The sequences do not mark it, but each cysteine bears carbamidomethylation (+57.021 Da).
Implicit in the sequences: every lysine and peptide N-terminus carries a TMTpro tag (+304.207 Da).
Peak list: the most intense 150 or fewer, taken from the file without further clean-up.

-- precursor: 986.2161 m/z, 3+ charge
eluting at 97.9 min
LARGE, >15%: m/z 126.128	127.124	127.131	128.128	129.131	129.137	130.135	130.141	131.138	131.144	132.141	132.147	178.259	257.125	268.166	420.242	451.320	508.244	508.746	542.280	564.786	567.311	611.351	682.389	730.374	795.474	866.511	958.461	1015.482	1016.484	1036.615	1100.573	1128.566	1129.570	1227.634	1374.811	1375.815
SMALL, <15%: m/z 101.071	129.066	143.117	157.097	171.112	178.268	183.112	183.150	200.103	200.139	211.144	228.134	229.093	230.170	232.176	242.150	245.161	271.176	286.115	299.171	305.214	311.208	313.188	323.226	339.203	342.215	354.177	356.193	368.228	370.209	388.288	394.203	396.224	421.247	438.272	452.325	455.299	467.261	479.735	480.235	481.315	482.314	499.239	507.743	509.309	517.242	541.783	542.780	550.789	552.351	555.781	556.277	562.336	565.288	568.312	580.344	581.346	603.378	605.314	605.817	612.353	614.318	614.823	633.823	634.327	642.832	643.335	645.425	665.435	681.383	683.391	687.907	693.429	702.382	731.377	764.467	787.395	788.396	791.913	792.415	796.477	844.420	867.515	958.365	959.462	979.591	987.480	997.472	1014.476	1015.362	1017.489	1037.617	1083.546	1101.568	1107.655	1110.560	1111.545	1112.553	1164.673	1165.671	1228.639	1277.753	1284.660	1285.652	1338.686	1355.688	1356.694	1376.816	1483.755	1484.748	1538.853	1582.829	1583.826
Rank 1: N(deam)FYGGNGIVGAQVPLGAGIALACK (almost certain)
Calculated mass: 2955.6137 Da
Error: +4.3 ppm
Share of listed intensity explained: 75%
Bond coverage: 23 of 23
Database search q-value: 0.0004
Peak assignments:
imm. Q: 101.07
reporter ion: 126.13
reporter ion: 127.12
reporter ion: 127.13
reporter ion: 128.13
internal GA: 129.07
reporter ion: 129.13
reporter ion: 129.14
reporter ion: 130.14
reporter ion: 130.14
reporter ion: 131.14
reporter ion: 131.14
reporter ion: 132.14
reporter ion: 132.15
internal GI-CO: 143.12
internal VG: 157.10
internal GI: 171.11
internal PL-CO: 183.15
internal AQ: 200.10
internal QV-CO: 200.14
internal PL: 211.14
internal QV: 228.13
internal GGN: 229.09
internal LGA: 242.15
internal GAQ: 257.13
internal PLG: 268.17
internal GGNG: 286.12
internal AQV: 299.17
tag ion: 305.21
internal AGIA: 313.19
internal PLGA: 339.20
internal VGAQ: 356.19
internal AQVP: 396.22
b_1: 420.24
b_1 13C: 421.25
internal QVPL: 438.27
y_1: 451.32
y_1 13C: 452.33
internal PLGAGI: 509.31
b_2: 567.31
b_2 13C: 568.31
y_2: 611.35
y_2 13C: 612.35
y_3: 682.39
y_3 13C: 683.39
y_11^2+: 687.91
a_3: 702.38
b_3: 730.37
b_3 13C: 731.38
b_4: 787.40
b_4 13C: 788.40
y_4: 795.47
y_4 13C: 796.48
b_5: 844.42
y_5: 866.51
y_5 13C: 867.52
b_6: 958.46
b_6 13C: 959.46
y_6: 979.59
a_7: 987.48
b_7-H2O: 997.47
b_7: 1015.48
b_7 13C: 1016.48
b_7 13C2: 1017.49
y_7: 1036.62
y_7 13C: 1037.62
a_8: 1100.57
a_8 13C: 1101.57
y_8: 1107.66
b_8-H2O: 1110.56
b_8-NH3: 1111.55
b_8-NH3 13C: 1112.55
b_8: 1128.57
b_8 13C: 1129.57
y_9: 1164.67
y_9 13C: 1165.67
b_9: 1227.63
b_9 13C: 1228.64
y_10: 1277.75
b_10: 1284.66
b_10 13C: 1285.65
b_11: 1355.69
b_11 13C: 1356.69
y_11: 1374.81
y_11 13C: 1375.82
y_11 13C2: 1376.82
b_12: 1483.76
b_12 13C: 1484.75
b_13: 1582.83
b_13 13C: 1583.83

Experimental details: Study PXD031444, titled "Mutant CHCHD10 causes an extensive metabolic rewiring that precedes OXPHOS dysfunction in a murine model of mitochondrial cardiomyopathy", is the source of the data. The biological source of the sample is Mus musculus. Conditions of this sample: material: heart. Enzymatic digestion was performed using trypsin. MS2 spectra: HCD, acquired on Orbitrap Fusion Lumos.